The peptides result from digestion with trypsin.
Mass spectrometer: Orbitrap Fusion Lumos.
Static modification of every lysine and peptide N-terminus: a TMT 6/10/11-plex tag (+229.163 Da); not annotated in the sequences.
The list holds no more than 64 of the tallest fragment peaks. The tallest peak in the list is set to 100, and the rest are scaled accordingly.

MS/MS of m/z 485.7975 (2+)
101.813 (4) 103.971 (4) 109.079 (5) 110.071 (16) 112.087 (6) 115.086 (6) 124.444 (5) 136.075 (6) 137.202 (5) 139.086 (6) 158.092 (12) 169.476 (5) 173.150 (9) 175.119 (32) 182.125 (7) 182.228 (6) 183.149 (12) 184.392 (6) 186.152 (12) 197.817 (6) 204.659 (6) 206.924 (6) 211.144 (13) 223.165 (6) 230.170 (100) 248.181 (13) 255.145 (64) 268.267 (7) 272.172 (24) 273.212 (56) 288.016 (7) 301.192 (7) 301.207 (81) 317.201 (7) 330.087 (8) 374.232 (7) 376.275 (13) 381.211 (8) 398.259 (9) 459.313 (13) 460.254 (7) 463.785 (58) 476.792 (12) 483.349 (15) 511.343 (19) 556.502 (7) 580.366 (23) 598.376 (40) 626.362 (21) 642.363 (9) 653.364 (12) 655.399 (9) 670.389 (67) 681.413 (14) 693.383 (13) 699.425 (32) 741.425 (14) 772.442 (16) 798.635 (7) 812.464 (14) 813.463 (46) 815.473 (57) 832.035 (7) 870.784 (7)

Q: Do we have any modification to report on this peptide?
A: No.

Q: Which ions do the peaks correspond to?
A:
ion	m/z
tag ion	230.170
b1	301.207
y6	670.389
y2-NH3	255.145
a1	273.212
b4	598.376
y1	175.119
b5	699.425
y2	272.172
b4-H2O	580.366
b3	511.343
a3	483.349
b5-H2O	681.413
internal PL	211.144
prec-H2O++	476.792
y6-NH3	653.364
internal PL-CO	183.149
y1-NH3	158.092
b2	398.259
y4	460.254
Imm-R-NH3	112.087

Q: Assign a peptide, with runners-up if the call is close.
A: APLSTPR (prob. 0.95)

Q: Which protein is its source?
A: NAD-dependent protein deacetylase sirtuin-2 (SIRT2, A0A8P0TSC5), residues 335 to 341.